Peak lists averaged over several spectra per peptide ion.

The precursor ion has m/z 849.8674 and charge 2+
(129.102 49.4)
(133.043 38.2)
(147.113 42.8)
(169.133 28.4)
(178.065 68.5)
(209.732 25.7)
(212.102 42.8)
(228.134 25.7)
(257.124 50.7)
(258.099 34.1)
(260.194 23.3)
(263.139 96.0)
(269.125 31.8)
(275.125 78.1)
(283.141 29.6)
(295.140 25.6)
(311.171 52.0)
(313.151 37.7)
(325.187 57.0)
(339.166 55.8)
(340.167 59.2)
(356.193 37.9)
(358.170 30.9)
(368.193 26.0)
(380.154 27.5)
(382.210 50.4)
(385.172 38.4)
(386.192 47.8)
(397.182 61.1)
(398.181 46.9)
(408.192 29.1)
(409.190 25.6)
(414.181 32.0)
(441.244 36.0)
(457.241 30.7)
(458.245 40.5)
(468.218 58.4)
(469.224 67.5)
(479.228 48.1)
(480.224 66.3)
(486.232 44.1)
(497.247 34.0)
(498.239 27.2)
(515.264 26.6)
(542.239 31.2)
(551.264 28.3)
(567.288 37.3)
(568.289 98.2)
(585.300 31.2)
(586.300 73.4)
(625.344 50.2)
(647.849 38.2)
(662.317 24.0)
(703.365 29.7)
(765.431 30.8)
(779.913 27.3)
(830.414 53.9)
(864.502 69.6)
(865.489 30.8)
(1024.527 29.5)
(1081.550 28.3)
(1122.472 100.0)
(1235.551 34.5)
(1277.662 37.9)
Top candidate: ASASM[+15.9949]IGDDETNWGTK [60%] or another sequence or form [40%]
Assigned peaks:
(129.102 49.4) (y1-H2O)
(133.043 38.2) (?)
(147.113 42.8) (y1)
(169.133 28.4) (?)
(178.065 68.5) (?)
(209.732 25.7) (?)
(212.102 42.8) (b3-H2O)
(228.134 25.7) (?)
(257.124 50.7) (?)
(258.099 34.1) (?)
(260.194 23.3) (?)
(263.139 96.0) (?)
(269.125 31.8) (?)
(275.125 78.1) (?)
(283.141 29.6) (?)
(295.140 25.6) (?)
(311.171 52.0) (?)
(313.151 37.7) (?)
(325.187 57.0) (?)
(339.166 55.8) (?)
(340.167 59.2) (?)
(356.193 37.9) (?)
(358.170 30.9) (?)
(368.193 26.0) (?)
(380.154 27.5) (?)
(382.210 50.4) (?)
(385.172 38.4) (?)
(386.192 47.8) (?)
(397.182 61.1) (?)
(398.181 46.9) (?)
(408.192 29.1) (?)
(409.190 25.6) (?)
(414.181 32.0) (?)
(441.244 36.0) (?)
(457.241 30.7) (?)
(458.245 40.5) (?)
(468.218 58.4) (?)
(469.224 67.5) (?)
(479.228 48.1) (?)
(480.224 66.3) (?)
(486.232 44.1) (?)
(497.247 34.0) (?)
(498.239 27.2) (?)
(515.264 26.6) (?)
(542.239 31.2) (?)
(551.264 28.3) (?)
(567.288 37.3) (?)
(568.289 98.2) (?)
(585.300 31.2) (?)
(586.300 73.4) (?)
(625.344 50.2) (?)
(647.849 38.2) (?)
(662.317 24.0) (?)
(703.365 29.7) (?)
(765.431 30.8) (?)
(779.913 27.3) (?)
(830.414 53.9) (?)
(864.502 69.6) (?)
(865.489 30.8) (?)
(1024.527 29.5) (?)
(1081.550 28.3) (?)
(1122.472 100.0) (y10)
(1235.551 34.5) (y11)
(1277.662 37.9) (?)

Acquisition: This one is from Escherichia coli. The fragments were produced by HCD.